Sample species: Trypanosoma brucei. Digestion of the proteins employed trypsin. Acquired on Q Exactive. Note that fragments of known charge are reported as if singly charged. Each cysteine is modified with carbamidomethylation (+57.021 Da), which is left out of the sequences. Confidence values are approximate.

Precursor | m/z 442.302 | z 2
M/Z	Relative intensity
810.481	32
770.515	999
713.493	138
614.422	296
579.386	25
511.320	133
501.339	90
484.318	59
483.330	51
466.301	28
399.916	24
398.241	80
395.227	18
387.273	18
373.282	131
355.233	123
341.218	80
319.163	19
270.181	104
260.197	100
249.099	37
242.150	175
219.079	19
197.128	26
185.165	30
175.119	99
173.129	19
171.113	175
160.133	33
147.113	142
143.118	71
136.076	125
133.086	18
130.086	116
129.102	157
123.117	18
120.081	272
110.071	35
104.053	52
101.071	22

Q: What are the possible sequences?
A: IGVLQLLK
Reliability: firm, 99%

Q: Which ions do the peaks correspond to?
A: 101.071 -> imm. Q; 129.102 -> y1-H2O; 130.086 -> y1-NH3; 143.118 -> a2; 147.113 -> y1; 171.113 -> b2; 242.150 -> int(LQ); 260.197 -> y2; 270.181 -> b3; 341.218 -> int(VLQ); 355.233 -> int(LQL); 373.282 -> y3; 398.241 -> int(GVLQ); 483.330 -> y4-H2O; 484.318 -> y4-NH3; 501.339 -> y4; 511.320 -> b5; 614.422 -> y5; 713.493 -> y6; 770.515 -> y7

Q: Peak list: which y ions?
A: y1, y2, y3, y4, y5, y6 and y7.

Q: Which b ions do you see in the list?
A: b2, b3 and b5.